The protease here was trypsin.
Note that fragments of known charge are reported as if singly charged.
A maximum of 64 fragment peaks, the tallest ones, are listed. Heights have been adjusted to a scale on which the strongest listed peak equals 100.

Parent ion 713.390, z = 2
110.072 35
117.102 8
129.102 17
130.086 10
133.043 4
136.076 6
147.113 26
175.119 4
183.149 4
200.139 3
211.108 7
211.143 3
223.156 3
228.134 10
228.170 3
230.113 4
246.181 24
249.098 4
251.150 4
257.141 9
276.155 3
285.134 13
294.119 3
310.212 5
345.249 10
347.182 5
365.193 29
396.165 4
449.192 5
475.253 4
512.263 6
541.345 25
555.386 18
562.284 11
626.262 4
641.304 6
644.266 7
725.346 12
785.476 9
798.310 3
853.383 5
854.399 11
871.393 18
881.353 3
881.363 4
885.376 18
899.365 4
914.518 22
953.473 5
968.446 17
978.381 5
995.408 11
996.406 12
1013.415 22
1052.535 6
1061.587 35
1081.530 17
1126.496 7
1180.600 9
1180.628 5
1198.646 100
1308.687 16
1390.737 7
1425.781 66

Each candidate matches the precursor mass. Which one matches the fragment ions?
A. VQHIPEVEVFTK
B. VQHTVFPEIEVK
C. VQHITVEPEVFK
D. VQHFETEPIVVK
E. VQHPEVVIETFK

Best fit: D
Matched b and y ions stand at 5 for A, 7 for B, 5 for C, 16 for D and 5 for E.

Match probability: 0.99
Marked peaks:
147.113  y1
246.181  y2
345.249  y3
555.386  y5
785.476  y7
914.518  y8
1061.587  y9
1198.646  y10
228.134  b2
365.193  b3
512.263  b4
641.304  b5
871.393  b7
968.446  b8
1081.530  b9
1180.600  b10
129.102  y1-H2O
130.086  y1-NH3
228.170  y2-H2O
1180.628  y10-H2O
1308.687  y11-H2O
211.108  b2-NH3
347.182  b3-H2O
853.383  b7-H2O
200.139  a2
1425.781  p
183.149  internal PI-CO
211.143  internal PI
257.141  internal HF-CO
285.134  internal HF
310.212  internal PIV
110.072  Imm-H